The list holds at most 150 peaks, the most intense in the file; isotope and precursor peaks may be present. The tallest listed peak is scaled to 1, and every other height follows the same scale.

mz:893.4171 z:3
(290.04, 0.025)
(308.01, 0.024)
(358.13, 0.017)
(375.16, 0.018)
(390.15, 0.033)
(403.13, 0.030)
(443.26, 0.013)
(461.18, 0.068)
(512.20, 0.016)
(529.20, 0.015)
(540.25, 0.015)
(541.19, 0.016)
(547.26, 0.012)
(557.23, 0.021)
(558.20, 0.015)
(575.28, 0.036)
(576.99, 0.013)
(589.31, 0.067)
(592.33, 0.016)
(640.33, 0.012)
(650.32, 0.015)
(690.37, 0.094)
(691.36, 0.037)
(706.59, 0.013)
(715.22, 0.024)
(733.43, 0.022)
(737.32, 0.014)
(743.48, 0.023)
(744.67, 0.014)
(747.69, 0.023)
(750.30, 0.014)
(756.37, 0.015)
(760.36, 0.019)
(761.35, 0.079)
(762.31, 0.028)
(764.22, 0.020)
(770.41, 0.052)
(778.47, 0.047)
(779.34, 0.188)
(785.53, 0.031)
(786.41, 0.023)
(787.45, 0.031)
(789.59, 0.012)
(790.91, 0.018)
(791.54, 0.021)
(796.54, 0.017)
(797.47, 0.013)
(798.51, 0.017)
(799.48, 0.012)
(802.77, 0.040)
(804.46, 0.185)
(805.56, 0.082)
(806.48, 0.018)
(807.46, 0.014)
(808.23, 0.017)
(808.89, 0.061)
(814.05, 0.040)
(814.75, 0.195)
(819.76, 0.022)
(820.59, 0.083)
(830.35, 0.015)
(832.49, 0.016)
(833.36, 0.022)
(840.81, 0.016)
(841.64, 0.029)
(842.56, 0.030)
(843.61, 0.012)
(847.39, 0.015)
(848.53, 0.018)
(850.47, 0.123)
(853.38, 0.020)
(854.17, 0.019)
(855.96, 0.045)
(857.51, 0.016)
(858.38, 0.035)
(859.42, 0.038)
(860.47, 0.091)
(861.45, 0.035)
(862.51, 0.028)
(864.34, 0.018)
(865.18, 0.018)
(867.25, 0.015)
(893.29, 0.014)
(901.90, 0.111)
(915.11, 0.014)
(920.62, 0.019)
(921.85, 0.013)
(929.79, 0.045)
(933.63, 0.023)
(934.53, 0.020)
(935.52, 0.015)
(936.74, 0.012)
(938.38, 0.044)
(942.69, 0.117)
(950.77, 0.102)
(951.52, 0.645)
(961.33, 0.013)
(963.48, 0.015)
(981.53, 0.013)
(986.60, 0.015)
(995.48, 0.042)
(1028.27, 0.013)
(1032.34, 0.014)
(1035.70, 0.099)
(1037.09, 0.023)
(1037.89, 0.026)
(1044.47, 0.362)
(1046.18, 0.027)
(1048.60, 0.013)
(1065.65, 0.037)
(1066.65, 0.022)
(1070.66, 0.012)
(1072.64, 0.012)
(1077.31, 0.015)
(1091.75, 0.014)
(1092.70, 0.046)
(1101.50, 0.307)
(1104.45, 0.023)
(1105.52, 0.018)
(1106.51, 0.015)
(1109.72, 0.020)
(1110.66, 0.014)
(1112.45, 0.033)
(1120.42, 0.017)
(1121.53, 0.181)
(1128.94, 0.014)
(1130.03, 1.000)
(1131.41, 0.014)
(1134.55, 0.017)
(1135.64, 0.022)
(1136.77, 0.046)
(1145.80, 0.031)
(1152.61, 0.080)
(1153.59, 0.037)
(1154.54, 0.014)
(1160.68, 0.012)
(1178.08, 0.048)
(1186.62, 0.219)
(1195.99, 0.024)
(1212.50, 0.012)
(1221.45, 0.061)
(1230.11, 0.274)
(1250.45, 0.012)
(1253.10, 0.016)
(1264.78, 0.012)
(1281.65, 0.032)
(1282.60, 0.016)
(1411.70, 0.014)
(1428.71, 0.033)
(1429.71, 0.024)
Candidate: GYSLGNWVCAAKFESNFNTQATNR, confident, 99%
Modified residues: none
Formula: C117H172N34O37S
Matched intensity: 38%
From protein: Lysozyme C (LYZ, P00698)
Position in protein: 40-63
Taxon: Gallus gallus
Precursor neutral mass: 2677.229 Da
Identified fragments: y3 (390.15), b6-NH3 (575.28), y5 (589.31), y6 (690.37), y6+i (691.36), b7-NH3 (761.35), b7-NH3+i (762.31), b7 (778.47), y13^2 (779.34), y7 (804.46), y7+i (805.56), b8-H2O (859.42), b8-NH3 (860.47), b8-NH3+i (861.45), y16^2 (901.90), y17^2 (950.77), y8 (951.52), y18^2 (1044.47), y9 (1065.65), y9+i (1066.65), y19^2 (1101.50), y10 (1152.61), y10+i (1153.59), y11 (1281.65), y11+i (1282.60), y12 (1428.71), y12+i (1429.71)

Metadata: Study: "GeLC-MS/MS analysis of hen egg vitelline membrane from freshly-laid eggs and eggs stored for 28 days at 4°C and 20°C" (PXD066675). The sample comes from Gallus gallus. The sample: strain: Lohmann Tradition laying hens; material: egg vitelline membrane; time: 28 days storage; treatment: storage at 4 °C. The enzyme used for digestion was trypsin. The measurements were made on LTQ Orbitrap Velos. Fragment m/z values are accurate only to about 0.5.